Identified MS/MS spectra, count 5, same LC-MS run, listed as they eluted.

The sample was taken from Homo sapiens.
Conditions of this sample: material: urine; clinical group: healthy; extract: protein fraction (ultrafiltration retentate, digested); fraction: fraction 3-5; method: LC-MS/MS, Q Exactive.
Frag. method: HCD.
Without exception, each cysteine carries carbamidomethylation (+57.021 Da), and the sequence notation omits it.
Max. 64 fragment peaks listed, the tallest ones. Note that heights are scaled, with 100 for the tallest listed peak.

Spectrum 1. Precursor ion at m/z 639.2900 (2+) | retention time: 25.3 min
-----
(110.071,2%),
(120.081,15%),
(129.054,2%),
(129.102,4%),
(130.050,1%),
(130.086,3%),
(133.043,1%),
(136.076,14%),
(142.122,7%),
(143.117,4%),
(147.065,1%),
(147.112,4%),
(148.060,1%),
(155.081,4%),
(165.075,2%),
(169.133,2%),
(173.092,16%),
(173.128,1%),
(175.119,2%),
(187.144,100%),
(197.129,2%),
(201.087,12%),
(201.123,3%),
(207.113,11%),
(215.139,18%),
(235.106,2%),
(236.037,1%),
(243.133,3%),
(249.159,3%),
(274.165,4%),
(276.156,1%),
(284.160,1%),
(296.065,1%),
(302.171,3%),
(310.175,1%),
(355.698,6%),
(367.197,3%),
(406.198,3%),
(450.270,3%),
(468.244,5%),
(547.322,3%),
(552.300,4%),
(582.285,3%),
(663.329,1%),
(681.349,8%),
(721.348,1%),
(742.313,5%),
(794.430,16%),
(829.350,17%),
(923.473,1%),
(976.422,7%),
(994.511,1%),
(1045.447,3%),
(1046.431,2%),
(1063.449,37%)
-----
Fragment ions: {"147.112": "y1", "310.175": "y2", "367.197": "y3", "468.244": "y4", "582.285": "y5", "742.313": "y6", "829.350": "y7", "976.422": "y8", "1063.449": "y9", "215.139": "b2", "302.171": "b3", "129.102": "y1-H2O", "130.086": "y1-NH3", "1045.447": "y9-H2O", "1046.431": "y9-NH3", "197.129": "b2-H2O", "284.160": "b3-H2O", "187.144": "a2", "173.128": "int. IS-CO", "201.123": "int. IS", "207.113": "int. SF-CO", "235.106": "int. SF", "120.081": "immonium F", "133.043": "immonium C(cam)", "136.076": "immonium Y"}
Likeliest peptide: TISFSCNTGYK
Conf.: probable
Next best: -
Formula: C55H84N14O19S; Bond coverage: 9 of 10

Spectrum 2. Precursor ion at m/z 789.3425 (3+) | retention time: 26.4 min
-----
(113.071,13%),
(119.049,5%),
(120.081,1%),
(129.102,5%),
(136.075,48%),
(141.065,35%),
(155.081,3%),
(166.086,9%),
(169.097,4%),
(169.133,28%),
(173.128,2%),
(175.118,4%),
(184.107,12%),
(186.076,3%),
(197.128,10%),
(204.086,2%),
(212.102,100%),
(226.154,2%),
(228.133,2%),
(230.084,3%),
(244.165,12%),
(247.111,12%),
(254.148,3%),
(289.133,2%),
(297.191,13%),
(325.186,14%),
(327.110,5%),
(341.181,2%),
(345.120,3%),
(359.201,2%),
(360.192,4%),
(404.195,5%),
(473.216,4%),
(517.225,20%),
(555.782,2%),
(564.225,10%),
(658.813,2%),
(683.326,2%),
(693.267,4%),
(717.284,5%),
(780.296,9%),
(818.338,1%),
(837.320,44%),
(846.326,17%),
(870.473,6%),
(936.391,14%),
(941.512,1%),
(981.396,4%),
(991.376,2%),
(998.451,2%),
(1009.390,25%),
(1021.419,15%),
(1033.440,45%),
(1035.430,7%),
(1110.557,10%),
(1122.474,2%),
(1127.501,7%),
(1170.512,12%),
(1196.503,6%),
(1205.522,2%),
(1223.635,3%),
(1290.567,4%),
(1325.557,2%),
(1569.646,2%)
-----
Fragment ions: {"244.165": "y2", "404.195": "y3", "564.225": "y4", "693.267": "y5", "780.296": "y6", "837.320": "y7", "936.391": "y8", "1033.440": "y9", "517.225": "y9^2+", "1196.503": "y10", "1325.557": "y11", "1021.419": "y17^2+", "141.065": "b1", "212.102": "b2", "325.186": "b3", "1170.512": "b10", "129.102": "y1-H2O", "226.154": "y2-H2O", "113.071": "a1", "184.107": "a2", "297.191": "a3", "169.133": "int. PV-CO", "197.128": "int. PV", "254.148": "int. PVG", "289.133": "int. CK", "327.110": "int. PSC-H2O", "341.181": "int. PVGS", "345.120": "int. PSC", "360.192": "int. YPV", "473.216": "int. PSCK", "717.284": "int. PSCKED", "136.075": "immonium Y"}
Likeliest peptide: [Carbamyl]-PALPSCKEDEYPVGSECCPK
Conf.: confident
Next best: -
Formula: C98H152N26O36S3; Bond coverage: 13 of 19

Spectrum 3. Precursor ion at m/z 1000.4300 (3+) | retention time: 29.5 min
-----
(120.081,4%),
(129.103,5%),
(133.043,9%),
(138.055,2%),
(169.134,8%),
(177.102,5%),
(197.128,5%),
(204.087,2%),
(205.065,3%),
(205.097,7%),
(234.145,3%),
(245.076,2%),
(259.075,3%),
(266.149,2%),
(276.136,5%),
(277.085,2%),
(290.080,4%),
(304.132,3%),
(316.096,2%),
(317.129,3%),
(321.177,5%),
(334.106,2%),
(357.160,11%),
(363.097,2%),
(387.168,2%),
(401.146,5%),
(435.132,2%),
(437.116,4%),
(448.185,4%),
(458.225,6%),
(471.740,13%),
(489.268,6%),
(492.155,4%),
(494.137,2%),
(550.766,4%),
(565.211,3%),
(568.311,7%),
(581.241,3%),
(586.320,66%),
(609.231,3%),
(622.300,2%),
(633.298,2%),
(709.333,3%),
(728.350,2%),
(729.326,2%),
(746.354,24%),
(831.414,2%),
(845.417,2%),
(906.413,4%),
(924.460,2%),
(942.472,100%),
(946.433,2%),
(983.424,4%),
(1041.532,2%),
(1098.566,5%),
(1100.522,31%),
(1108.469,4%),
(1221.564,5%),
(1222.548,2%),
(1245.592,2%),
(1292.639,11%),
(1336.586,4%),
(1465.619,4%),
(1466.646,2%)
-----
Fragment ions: {"234.145": "y2", "321.177": "y3", "489.268": "y5", "586.320": "y6", "746.354": "y7", "845.417": "y8", "942.472": "y9", "471.740": "y9^2+", "1041.532": "y10", "1098.566": "y11", "1245.592": "y12", "946.433": "y17^2+", "205.097": "b2", "276.136": "b3", "448.185": "b5", "633.298": "b7", "906.413": "b9", "1108.469": "b11", "1221.564": "b12", "1336.586": "b13", "1465.619": "b14", "129.103": "y1-H2O", "568.311": "y6-H2O", "728.350": "y7-H2O", "729.326": "y7-NH3", "924.460": "y9-H2O", "177.102": "a2", "169.134": "int. VP-CO", "197.128": "int. VP", "205.065": "int. M[Oxidation]G", "245.076": "int. DE", "259.075": "int. EM[Oxidation]-H2O", "266.149": "int. PPA", "277.085": "int. EM[Oxidation]", "290.080": "int. EC", "304.132": "int. M[Oxidation]GV", "316.096": "int. EM[Oxidation]G-H2O", "334.106": "int. EM[Oxidation]G", "357.160": "int. PVC", "363.097": "int. CSD", "437.116": "int. CEM[Oxidation]", "494.137": "int. CEM[Oxidation]G", "622.300": "int. PVCPPA", "120.081": "immonium F", "133.043": "immonium C(cam)"}
Likeliest peptide: GFAGDGKLCSDIDECEM[Oxidation]GVPVCPPASSK
Conf.: probable
Next best: -
Formula: C123H195N33O46S4; Bond coverage: 19 of 27

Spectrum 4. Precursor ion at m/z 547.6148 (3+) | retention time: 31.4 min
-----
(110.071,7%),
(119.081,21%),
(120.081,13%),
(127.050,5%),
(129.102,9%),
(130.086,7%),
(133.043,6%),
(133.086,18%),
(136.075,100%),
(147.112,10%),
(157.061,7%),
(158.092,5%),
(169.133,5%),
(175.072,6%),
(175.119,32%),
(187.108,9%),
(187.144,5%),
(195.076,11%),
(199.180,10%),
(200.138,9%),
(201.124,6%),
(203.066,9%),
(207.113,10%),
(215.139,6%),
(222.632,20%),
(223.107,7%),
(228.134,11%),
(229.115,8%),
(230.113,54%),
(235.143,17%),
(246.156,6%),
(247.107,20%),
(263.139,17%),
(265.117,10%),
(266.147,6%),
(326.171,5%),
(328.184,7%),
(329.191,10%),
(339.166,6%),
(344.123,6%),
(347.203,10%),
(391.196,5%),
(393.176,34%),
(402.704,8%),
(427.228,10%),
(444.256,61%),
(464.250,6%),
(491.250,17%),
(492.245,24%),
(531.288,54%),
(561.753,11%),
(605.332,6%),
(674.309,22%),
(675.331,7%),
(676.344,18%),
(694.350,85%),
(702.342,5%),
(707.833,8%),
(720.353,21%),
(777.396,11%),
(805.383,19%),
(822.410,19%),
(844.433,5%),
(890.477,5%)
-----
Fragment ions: {"175.119": "y1", "246.156": "y2", "347.203": "y3", "444.256": "y4", "222.632": "y4^2+", "531.288": "y5", "266.147": "y5^2+", "694.350": "y6", "822.410": "y7", "230.113": "b2", "393.176": "b3", "492.245": "b4", "605.332": "b5", "720.353": "b6", "158.092": "y1-NH3", "329.191": "y3-H2O", "427.228": "y4-NH3", "676.344": "y6-H2O", "339.166": "y6-NH3^2+", "805.383": "y7-NH3", "402.704": "y7-H2O^2+", "702.342": "b6-H2O", "464.250": "a4", "200.138": "int. VQ-CO", "228.134": "int. VQ", "235.143": "int. YV-CO", "263.139": "int. YV", "328.184": "int. VLD", "391.196": "int. QYV", "491.250": "int. YVLD", "136.075": "immonium Y"}
Likeliest peptide: TQYVLDVQYSPTAR
Conf.: confident
Next best: -
Formula: C73H113N19O24; Bond coverage: 12 of 13

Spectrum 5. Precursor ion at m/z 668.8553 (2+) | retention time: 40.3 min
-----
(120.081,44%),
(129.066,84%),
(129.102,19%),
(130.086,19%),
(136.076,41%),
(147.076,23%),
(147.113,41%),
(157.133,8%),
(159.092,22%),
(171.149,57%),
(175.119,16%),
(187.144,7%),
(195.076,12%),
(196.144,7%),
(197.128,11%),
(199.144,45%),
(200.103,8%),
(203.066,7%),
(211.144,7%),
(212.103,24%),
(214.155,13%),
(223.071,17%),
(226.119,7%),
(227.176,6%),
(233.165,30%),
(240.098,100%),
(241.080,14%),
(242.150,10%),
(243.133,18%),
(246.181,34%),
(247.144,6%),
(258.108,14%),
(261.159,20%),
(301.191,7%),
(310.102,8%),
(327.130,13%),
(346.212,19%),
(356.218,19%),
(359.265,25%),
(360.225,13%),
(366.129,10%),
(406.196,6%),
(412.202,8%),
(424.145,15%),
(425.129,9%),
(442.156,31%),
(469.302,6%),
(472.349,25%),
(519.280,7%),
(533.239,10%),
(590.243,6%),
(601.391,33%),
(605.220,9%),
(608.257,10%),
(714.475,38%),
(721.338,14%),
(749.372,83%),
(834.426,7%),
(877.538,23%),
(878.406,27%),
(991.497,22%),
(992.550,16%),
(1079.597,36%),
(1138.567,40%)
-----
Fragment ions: {"147.113": "y1", "246.181": "y2", "359.265": "y3", "472.349": "y4", "601.391": "y5", "714.475": "y6", "877.538": "y7", "1079.597": "y9", "258.108": "b2", "129.102": "y1-H2O", "130.086": "y1-NH3", "240.098": "b2-H2O", "241.080": "b2-NH3", "327.130": "b3-H2O", "442.156": "b4-H2O", "605.220": "b5-H2O", "356.218": "int. LEL", "366.129": "int. SDY", "406.196": "int. YLE", "469.302": "int. LELL", "519.280": "int. YLEL", "136.076": "immonium Y"}
Likeliest peptide: EQSDYLELLVK
Conf.: confident
Next best: -
Formula: C60H97N13O21; Bond coverage: 8 of 10